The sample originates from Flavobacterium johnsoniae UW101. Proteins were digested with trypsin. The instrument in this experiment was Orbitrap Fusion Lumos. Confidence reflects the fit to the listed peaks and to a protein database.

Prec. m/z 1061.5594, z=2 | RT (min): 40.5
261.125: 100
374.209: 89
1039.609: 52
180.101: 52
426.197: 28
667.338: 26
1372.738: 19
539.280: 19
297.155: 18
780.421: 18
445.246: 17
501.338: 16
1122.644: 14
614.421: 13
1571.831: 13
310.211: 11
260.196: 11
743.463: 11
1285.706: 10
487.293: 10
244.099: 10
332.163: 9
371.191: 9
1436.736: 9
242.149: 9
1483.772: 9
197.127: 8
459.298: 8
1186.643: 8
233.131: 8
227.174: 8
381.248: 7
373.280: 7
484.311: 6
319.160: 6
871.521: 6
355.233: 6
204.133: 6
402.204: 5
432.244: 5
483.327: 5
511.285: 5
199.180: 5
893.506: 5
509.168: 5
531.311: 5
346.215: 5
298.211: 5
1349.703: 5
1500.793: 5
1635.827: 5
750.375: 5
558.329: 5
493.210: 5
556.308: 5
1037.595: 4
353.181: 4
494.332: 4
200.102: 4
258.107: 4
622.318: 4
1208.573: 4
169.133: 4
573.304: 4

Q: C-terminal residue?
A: Lysine (K)

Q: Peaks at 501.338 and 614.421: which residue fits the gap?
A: The residue matching the gap of 113.083 is leucine or isoleucine (L/I), residue mass 113.084.

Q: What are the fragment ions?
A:
260.196	y2 +LK
373.280	y3 +I
501.338	y4 +Q
614.421	y5 +I
743.463	y6 +E
871.521	y7 +Q
1039.609	y9 +PA
1186.643	y10 +M(+15.99)
1349.703	y11 +Y
1436.736	y12 +S
1635.827	y14 +AQ
261.125	b2 +IM(+15.99)
374.209	b3 +L
487.293	b4 +L
558.329	b5 +A
483.327	y4-H2O
484.311	y4-NH3
1122.644	y10-CH4SO
1285.706	y11-CH4SO
1372.738	y12-CH4SO
1500.793	y13-CH4SO
1571.831	y14-CH4SO
197.127	b2-CH4SO
310.211	b3-CH4SO
494.332	b5-CH4SO
233.131	a2
346.215	a3
459.298	a4
199.180	LL-CO internal
200.102	AQ internal
227.174	LL internal
242.149	IQ internal
258.107	QE internal
297.155	PAQ internal
298.211	LLA internal
353.181	QEI-H2O internal
355.233	IQI internal
371.191	QEI internal
426.197	PAQE internal
445.246	M(+15.99)LLA internal
539.280	PAQEI internal
667.338	PAQEIQ internal

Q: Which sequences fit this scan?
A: IM(+15.99)LLAQSYM(+15.99)PAQEIQILK (very high)
Probably mixed in: TGANENTIINFSDDVVIDGK, 2+, precursor 1061.51. Ions: y2 204.133, y3 319.160, y4 432.244, y5 531.311, y11 1208.573